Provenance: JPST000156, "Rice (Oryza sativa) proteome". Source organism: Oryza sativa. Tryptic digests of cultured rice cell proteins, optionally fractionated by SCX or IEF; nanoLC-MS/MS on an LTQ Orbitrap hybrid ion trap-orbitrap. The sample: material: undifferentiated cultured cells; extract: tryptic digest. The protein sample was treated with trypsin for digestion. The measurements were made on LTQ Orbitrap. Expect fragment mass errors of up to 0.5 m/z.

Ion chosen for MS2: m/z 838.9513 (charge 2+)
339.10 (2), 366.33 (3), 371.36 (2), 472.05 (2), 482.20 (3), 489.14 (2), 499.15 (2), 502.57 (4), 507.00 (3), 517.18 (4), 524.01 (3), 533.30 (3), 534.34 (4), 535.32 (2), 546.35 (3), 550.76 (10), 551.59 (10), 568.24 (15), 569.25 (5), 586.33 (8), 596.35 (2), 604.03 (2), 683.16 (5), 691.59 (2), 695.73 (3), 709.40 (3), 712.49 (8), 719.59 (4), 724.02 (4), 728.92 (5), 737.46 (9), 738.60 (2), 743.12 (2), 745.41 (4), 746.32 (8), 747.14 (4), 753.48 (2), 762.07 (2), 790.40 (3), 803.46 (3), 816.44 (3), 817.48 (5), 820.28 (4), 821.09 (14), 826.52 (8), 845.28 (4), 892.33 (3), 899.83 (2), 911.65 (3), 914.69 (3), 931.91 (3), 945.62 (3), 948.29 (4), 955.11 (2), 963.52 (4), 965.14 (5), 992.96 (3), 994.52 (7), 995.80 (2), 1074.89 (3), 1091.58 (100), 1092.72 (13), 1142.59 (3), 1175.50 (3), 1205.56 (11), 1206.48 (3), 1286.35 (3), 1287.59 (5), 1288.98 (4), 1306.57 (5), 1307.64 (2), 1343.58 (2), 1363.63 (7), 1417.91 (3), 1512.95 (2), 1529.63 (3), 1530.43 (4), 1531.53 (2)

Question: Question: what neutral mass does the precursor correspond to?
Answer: 1675.888 Da, obtained as 2 × (m/z − 1.00728).

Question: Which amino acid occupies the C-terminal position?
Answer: K (lysine).

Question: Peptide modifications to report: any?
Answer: Negative.

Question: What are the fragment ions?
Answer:
mz,ion
712.49,y6
826.52,y7 +N
994.52,y9 +PA
1091.58,y10 +P
1205.56,y11 +N
1306.57,y12 +T
1363.63,y13 +G
746.32,y14²⁺ +Q
472.05,b5
586.33,b6 +N
683.16,b7 +P
1175.50,b12
737.46,y14-H2O²⁺
568.24,b6-H2O
948.29,b10-NH3
1287.59,b13-NH3
1092.72,y10 M+1
1206.48,y11 M+1
1307.64,y12 M+1

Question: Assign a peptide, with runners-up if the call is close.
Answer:
  GQQGTNPPANPIELLK [0.99]

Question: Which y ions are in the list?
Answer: y6, y7, y9, y10, y11, y12, y13 and y14.

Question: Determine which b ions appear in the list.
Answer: b5, b6, b7 and b12.